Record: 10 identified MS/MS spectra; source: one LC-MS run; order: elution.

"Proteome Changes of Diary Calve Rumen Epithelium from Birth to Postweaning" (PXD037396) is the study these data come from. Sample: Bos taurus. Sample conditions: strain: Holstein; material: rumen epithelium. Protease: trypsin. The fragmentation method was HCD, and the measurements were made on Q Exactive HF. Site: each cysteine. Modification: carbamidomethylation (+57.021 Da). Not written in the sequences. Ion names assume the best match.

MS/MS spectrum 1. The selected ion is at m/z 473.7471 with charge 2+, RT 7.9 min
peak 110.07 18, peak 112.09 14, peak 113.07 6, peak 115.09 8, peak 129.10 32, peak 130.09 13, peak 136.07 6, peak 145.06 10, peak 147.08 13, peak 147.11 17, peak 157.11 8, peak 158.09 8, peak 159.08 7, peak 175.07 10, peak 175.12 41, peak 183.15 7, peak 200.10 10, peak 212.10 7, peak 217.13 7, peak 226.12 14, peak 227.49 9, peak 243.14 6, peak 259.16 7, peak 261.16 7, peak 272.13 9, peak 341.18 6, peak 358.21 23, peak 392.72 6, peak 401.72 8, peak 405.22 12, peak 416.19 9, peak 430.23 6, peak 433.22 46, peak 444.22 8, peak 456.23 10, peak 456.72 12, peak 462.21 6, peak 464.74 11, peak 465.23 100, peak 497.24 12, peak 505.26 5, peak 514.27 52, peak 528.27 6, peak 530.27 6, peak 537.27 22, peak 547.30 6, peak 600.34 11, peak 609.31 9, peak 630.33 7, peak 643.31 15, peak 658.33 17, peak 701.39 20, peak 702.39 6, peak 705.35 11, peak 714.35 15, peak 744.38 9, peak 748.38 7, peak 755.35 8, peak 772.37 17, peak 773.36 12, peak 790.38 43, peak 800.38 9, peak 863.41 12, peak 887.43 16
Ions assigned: 465.23 [precursor-NH3++], 514.27 [y4], 433.22 [b3], 790.38 [y6], 175.12 [y1], 658.33 [b5], 772.37 [b6], 643.31 [y5], 226.12 [int PQ], 112.09 [imm. R-NH3], 773.36 [y6-NH3], 497.24 [y4-NH3], 405.22 [a3], 464.74 [precursor-H2O++], 416.19 [b3-NH3], 744.38 [a6], 272.13 [y2-NH3], 158.09 [y1-NH3], 755.35 [b6-NH3], 157.11 [y1-H2O], 530.27 [b4]
Interpretation: RFEPQNR, 99%
Modifications: none
Theoretical neutral mass: 945.4781 Da

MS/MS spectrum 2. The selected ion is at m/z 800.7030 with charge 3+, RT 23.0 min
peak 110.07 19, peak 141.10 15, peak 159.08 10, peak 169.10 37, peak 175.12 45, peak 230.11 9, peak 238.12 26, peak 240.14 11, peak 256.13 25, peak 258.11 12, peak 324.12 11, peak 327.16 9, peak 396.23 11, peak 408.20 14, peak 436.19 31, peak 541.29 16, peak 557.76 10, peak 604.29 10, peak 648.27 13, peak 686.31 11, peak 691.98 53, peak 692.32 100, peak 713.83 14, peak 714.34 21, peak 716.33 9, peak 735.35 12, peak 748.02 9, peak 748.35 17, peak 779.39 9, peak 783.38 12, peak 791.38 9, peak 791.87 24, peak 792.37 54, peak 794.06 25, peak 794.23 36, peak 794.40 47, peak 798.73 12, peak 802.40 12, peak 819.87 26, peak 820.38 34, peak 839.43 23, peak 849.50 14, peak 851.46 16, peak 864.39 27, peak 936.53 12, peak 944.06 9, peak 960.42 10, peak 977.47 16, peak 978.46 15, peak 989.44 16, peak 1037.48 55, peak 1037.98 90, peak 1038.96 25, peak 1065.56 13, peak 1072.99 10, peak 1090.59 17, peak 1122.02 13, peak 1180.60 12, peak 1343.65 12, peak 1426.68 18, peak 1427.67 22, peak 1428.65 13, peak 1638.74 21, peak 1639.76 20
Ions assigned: 1037.98 [y20++ isotope], 1037.48 [y20++], 175.12 [y1], 436.19 [int PGSGH], 864.39 [y7], 819.87 [y15++], 238.12 [b3-H2O], 256.13 [b3], 1427.67 [y13 isotope], 1638.74 [y15], 714.34 [y13++ isotope], 110.07 [imm. H], 1426.68 [y13], 748.35 [y22+++ isotope], 977.47 [y8], 713.83 [y13++], 735.35 [y6], 960.42 [y18++], 557.76 [y9++], 1072.99 [y21++], 159.08 [b2], 327.16 [b4], 748.02 [y22+++]
Interpretation: ASPAPGSGHPDGPGTHLEMNSLDR, 90%
Modifications: none
Theoretical neutral mass: 2399.0924 Da

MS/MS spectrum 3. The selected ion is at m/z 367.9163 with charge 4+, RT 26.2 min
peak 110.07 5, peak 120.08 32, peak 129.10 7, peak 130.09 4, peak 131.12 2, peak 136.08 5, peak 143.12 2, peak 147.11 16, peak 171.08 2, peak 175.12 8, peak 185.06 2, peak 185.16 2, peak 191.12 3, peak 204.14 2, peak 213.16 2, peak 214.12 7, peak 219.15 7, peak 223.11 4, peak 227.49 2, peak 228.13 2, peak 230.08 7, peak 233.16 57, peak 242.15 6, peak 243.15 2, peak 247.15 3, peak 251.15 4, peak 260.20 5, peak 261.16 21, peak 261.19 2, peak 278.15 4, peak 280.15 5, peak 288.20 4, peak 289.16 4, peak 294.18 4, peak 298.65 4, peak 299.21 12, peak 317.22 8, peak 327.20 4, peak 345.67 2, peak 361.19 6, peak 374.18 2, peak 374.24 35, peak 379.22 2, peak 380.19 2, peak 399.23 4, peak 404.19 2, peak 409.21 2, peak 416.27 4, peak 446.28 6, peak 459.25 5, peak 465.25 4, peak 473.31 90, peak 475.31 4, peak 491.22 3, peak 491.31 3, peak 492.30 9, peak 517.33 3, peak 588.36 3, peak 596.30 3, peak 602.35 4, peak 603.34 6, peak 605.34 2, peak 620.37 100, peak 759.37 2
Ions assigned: 120.08 [imm. F], 175.12 [y1], 230.08 [b2], 136.08 [imm. Y], 459.25 [y3], 110.07 [imm. H], 298.65 [y4++], 596.30 [y4], 759.37 [y5], 380.19 [y5++]
Interpretation: DNMVSYYHFHR, 90%
Modifications: none
Theoretical neutral mass: 1467.6354 Da

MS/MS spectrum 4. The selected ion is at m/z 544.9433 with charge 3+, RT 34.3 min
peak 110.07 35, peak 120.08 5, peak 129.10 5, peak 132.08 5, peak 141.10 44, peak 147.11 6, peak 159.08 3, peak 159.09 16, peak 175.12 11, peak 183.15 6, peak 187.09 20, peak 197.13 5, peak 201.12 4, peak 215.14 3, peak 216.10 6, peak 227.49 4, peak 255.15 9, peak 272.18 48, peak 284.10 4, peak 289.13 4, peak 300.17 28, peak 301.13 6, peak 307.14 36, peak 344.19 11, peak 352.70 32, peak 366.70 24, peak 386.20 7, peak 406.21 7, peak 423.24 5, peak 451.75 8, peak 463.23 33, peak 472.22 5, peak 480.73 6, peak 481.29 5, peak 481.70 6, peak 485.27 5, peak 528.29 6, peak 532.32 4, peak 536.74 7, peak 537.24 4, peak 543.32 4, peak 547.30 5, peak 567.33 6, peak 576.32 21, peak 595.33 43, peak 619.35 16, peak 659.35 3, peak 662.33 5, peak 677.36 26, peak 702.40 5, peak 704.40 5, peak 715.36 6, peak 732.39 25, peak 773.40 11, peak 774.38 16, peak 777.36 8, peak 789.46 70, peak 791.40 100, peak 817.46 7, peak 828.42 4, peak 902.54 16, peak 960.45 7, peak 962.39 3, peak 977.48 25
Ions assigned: 159.09 [imm. W], 175.12 [y1], 777.36 [y6], 528.29 [b4], 547.30 [y4], 662.33 [y5]
Interpretation: KNWVVTGADDMQIR, 90%
Modifications: none
Theoretical neutral mass: 1631.8090 Da
Further peaks fit a co-eluting peptide: LWNTLGVCK/2 at m/z 545.79, with 147.11 [y1], 300.17 [b2], 307.14 [y2], 406.21 [y3], 463.23 [y4], 576.32 [y5], 677.36 [y6], 791.40 [y7], 977.48 [y8]

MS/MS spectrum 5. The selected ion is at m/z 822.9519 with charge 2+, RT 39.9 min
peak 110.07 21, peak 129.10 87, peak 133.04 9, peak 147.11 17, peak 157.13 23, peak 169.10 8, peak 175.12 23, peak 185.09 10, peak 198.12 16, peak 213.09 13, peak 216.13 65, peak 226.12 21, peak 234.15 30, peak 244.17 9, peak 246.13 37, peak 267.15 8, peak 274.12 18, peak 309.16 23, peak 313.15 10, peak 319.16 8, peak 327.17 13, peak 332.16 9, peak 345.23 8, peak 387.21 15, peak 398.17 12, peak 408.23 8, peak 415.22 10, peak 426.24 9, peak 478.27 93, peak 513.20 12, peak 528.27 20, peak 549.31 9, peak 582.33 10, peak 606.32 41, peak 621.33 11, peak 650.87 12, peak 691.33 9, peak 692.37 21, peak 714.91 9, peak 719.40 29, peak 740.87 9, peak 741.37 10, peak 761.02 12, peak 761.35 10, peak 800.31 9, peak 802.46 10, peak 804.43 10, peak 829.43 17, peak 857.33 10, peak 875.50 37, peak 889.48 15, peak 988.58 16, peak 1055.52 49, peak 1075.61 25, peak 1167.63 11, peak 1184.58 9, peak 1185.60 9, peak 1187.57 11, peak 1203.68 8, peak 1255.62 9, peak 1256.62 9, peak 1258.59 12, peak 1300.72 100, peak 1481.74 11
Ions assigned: 1300.72 [y13], 478.27 [y4], 129.10 [y1-H2O], 216.13 [y2-H2O], 606.32 [y6], 875.50 [y9], 234.15 [y2], 719.40 [y7], 1075.61 [y11], 226.12 [int PQ], 147.11 [y1], 988.58 [y10], 198.12 [int PQ-CO], 327.17 [b3-H2O], 650.87 [y13++], 1167.63 [b12], 1481.74 [b15-NH3], 313.15 [int PQS], 582.33 [int PQSIGV], 714.91 [y14++], 332.16 [int PFS], 549.31 [y5], 169.10 [int AP], 1203.68 [y12]
Interpretation: [Acetyl]-SSKPQSIGVIGAPFSK, 99%
Modifications: acetylation on the N-terminus
Theoretical neutral mass: 1643.8883 Da

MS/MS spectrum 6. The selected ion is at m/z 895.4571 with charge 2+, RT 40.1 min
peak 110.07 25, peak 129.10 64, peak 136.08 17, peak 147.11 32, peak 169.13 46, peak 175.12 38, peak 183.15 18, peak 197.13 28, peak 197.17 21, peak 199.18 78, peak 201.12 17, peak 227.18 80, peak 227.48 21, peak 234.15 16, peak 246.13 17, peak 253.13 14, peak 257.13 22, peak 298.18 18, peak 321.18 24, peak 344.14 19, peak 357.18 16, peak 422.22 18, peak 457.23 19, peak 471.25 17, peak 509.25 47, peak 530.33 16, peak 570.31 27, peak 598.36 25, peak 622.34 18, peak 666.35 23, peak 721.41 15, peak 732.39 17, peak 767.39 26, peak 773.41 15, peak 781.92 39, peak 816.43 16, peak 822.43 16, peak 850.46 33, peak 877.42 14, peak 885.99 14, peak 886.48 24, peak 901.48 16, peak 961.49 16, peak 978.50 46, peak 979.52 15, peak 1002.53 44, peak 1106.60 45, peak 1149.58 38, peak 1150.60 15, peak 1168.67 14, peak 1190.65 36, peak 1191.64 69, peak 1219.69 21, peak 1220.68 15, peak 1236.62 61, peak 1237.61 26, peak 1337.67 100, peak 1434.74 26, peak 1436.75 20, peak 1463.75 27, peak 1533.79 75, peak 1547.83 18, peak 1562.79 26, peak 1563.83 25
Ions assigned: 1337.67 [y11], 1533.79 [y13], 1236.62 [y10], 1002.53 [y8], 175.12 [y1], 1149.58 [y9], 767.39 [y13++], 257.13 [b3], 1436.75 [y12], 298.18 [int PVT], 471.25 [int DLLE], 822.43 [y14-H2O++], 901.48 [y7], 530.33 [y4], 357.18 [int QDL], 773.41 [y6]
Interpretation: AGQPVTSFTQQDLLER, 99%
Modifications: none
Theoretical neutral mass: 1788.9006 Da
Further peaks fit a co-eluting peptide: IIVDELKQEVISTSSK/2 at m/z 895.00, with 147.11 [y1], 227.18 [b2], 234.15 [y2], 321.18 [y3], 422.22 [y4], 509.25 [y5], 570.31 [b5], 622.34 [y6], 721.41 [y7], 1106.60 [y10], 1219.69 [y11]

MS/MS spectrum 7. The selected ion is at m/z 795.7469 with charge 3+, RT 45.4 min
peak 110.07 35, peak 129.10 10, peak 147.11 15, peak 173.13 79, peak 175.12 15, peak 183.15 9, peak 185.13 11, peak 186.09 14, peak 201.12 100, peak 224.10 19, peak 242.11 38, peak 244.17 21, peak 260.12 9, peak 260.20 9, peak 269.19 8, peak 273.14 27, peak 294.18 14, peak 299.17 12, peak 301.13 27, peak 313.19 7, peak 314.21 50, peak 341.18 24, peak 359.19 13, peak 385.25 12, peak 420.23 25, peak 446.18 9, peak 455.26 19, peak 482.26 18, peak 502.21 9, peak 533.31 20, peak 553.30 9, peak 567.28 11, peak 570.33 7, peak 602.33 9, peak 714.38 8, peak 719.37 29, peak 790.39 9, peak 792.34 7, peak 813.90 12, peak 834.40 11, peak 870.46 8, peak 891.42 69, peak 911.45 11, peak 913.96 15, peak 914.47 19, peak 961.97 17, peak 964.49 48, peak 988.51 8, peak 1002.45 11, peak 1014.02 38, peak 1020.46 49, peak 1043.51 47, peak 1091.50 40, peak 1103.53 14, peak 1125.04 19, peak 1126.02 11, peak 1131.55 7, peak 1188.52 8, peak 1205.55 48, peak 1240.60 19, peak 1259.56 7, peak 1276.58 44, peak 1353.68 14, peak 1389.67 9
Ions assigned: 964.49 [y17++], 1014.02 [y18++], 242.11 [b3-H2O], 110.07 [imm. H], 341.18 [b4-H2O], 244.17 [y2], 914.47 [y16++ isotope], 1240.60 [y10], 455.26 [y4], 147.11 [y1], 913.96 [y16++], 1103.53 [y9], 1353.68 [y11], 359.19 [b4], 813.90 [y14++], 129.10 [y1-H2O], 502.21 [int DEKE], 602.33 [y5], 260.12 [b3], 870.46 [y15++], 988.51 [y8]
Interpretation: GTTVVTSLSSVLHDEKEFPNPK, 99%
Modifications: none
Theoretical neutral mass: 2384.2224 Da

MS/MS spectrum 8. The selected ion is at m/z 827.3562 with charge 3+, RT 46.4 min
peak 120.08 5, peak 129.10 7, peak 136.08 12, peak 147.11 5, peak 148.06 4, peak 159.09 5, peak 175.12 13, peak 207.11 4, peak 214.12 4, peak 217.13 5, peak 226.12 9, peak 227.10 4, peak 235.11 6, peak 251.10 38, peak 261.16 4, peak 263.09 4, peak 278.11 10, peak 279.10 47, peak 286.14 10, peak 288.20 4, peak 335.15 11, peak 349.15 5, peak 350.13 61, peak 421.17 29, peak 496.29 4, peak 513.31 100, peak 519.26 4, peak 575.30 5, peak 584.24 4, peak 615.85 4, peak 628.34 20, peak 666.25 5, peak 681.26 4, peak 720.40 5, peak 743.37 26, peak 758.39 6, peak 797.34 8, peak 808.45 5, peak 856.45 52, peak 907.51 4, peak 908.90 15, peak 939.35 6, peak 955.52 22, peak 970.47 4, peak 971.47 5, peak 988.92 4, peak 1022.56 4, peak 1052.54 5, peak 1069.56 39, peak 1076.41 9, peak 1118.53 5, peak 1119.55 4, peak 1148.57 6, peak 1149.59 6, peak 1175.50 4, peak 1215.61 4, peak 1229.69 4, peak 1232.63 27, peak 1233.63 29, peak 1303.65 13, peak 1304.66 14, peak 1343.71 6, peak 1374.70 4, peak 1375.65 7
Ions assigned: 908.90 [y15++], 175.12 [y1], 335.15 [y2], 286.14 [b3], 1076.41 [y8], 939.35 [y7], 120.08 [imm. F], 666.25 [y5], 988.92 [y16++], 1175.50 [y9]
Interpretation: GDLFACPQTDSLVHCISEDCR, 90%
Modifications: only the fixed ones
Theoretical neutral mass: 2479.0566 Da

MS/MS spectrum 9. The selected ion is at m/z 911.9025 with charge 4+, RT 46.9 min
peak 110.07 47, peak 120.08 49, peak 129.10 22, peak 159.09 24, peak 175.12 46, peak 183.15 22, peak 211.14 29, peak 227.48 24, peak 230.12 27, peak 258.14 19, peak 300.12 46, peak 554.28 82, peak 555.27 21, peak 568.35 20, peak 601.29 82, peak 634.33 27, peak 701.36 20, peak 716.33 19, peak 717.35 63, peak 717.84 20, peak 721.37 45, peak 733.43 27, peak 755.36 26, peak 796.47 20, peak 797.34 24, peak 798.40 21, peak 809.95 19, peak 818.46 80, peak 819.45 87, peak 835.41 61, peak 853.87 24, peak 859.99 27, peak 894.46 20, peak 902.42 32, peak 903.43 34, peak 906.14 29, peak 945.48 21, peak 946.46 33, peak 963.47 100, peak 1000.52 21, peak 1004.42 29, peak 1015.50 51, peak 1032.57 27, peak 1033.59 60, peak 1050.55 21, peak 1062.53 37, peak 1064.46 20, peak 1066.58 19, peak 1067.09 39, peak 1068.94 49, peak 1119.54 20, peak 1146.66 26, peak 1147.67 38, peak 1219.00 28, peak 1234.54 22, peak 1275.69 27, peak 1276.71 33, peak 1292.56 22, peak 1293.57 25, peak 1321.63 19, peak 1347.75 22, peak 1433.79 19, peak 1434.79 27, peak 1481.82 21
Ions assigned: 963.47 [y8], 835.41 [y7], 120.08 [imm. F], 1068.94 [b18++], 110.07 [imm. H], 300.12 [int PSD], 175.12 [y1], 721.37 [y6], 1062.53 [y9], 946.46 [y8-NH3], 1004.42 [b17++], 634.33 [y5], 159.09 [imm. W], 853.87 [b15++], 1234.54 [b10]
Interpretation: GGYHYYHNLETQEGGWDEPSDFVQNSMQLSR, 90%
Modifications: none
Theoretical neutral mass: 3643.5699 Da

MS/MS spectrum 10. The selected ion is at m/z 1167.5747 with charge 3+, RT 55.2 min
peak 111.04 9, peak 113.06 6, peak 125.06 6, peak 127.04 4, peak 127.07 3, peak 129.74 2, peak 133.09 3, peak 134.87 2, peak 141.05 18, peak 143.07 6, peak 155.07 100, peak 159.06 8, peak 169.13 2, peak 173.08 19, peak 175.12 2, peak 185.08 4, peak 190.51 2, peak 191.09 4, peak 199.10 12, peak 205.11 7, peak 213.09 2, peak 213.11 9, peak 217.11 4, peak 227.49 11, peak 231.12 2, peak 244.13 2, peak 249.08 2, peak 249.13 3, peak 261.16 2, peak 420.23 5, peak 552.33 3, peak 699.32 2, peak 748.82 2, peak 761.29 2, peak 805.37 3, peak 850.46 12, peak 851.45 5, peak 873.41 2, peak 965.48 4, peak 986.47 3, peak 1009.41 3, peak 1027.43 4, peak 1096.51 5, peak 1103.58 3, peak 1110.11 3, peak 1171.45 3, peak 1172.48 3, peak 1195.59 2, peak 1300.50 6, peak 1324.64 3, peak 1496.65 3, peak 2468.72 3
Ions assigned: 850.46 [y7], 1300.50 [b10], 1096.51 [y9], 420.23 [y3], 965.48 [y8], 1324.64 [y11], 1496.65 [b12], 761.29 [b6-NH3], 1195.59 [y10]
Interpretation: QCDQFVTEYEPVLIEILVEVMDPSFVCLK, 90%
Modifications: only the fixed ones
Theoretical neutral mass: 3499.6965 Da